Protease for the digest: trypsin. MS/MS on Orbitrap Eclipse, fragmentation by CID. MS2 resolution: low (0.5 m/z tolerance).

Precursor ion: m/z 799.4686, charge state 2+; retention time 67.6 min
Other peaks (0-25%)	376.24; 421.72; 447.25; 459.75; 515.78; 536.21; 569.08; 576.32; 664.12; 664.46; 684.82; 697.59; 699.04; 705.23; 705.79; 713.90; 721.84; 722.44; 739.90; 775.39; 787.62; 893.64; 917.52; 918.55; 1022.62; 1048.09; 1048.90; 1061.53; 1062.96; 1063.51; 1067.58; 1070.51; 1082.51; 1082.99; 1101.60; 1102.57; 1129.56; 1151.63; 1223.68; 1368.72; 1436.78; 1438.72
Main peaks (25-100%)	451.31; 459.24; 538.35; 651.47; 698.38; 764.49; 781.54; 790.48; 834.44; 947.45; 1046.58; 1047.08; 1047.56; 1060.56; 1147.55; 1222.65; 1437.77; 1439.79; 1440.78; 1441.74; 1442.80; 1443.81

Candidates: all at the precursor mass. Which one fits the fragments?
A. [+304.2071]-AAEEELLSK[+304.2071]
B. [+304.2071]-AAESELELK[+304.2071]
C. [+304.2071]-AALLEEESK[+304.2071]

[+304.2071]-AAEEELLSK[+304.2071], choice A.

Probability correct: 0.99
Explained peaks:
b1: 376.24
b2: 447.25
y1: 451.31
y2: 538.35
b3: 576.32
y3: 651.47
b4: 705.23
y4: 764.49
precursor-H2O 2+: 790.48
b5: 834.44
y5: 893.64
b6: 947.45
y6: 1022.62
b7: 1060.56
b7 13C: 1061.53
b8-H2O: 1129.56
b8: 1147.55
y7: 1151.63
y8: 1222.65
y8 13C: 1223.68